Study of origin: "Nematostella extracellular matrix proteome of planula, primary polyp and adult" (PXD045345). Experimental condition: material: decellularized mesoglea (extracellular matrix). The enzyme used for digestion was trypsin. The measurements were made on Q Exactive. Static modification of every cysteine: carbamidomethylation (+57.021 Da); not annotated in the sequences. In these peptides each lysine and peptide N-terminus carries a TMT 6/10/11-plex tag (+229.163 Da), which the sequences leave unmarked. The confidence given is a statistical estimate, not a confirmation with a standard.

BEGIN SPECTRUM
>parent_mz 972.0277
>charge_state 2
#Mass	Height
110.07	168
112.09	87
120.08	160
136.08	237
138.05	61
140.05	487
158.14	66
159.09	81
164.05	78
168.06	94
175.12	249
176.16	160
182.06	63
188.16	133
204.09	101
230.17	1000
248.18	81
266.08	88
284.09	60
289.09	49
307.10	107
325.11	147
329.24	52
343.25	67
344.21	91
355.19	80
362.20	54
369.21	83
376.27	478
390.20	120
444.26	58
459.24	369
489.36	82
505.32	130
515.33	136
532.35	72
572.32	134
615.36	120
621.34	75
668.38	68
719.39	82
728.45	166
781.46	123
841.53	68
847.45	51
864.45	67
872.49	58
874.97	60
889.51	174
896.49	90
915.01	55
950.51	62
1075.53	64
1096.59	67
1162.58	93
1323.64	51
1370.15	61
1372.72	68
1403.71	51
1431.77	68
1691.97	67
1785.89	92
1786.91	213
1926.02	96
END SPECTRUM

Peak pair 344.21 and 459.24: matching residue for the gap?
Observed 115.03, residue mass 115.03, matched to aspartate (D).

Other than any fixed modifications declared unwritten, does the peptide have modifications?
No reportable modification.

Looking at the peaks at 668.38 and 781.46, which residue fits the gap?
gap=113.08; residue=leucine or isoleucine (L/I); residue mass=113.08

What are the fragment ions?
imm(F) 120.08, imm(Y) 136.08, tag ion 230.17, b1 344.21, y1 376.27, b2 459.24, y2 505.32, b3 572.32, y3 668.38, b4 719.39, y4 781.46, b5 847.45, y5 896.49, b8 1162.58

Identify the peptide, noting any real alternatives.
NDLFQTVDLYEK, 99%

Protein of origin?
Calponin-homology (CH) domain-containing protein (NEMVEDRAFT_v1g88915, A7RPB8), residues 104 to 115.

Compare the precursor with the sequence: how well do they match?
Compared with the calculated m/z (972.0299), the error amounts to -2.3 ppm.